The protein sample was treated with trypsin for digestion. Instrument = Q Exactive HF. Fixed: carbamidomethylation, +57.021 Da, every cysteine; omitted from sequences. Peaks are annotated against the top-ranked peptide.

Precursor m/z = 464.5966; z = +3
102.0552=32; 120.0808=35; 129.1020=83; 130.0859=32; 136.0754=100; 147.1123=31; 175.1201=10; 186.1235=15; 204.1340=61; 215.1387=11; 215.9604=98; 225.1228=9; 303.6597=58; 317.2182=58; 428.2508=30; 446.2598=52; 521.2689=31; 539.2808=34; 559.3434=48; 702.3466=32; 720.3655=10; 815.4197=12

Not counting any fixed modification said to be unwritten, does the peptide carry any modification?
Modifications to report: none.

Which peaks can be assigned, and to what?
147.1123 [y1], 204.1340 [y2], 317.2182 [y3], 446.2598 [y4], 559.3434 [y5], 129.1020 [y1-H2O], 130.0859 [y1-NH3], 186.1235 [y2-H2O], 428.2508 [y4-H2O], 539.2808 [b5-H2O], 702.3466 [b6-H2O], 102.0552 [a1], 136.0754 [imm(Y)]

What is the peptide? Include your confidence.
EDLKAYIIELGK
Posterior probability: 99%

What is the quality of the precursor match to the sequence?
Using the theoretical m/z of 464.5975, one obtains an error of -2.0 ppm.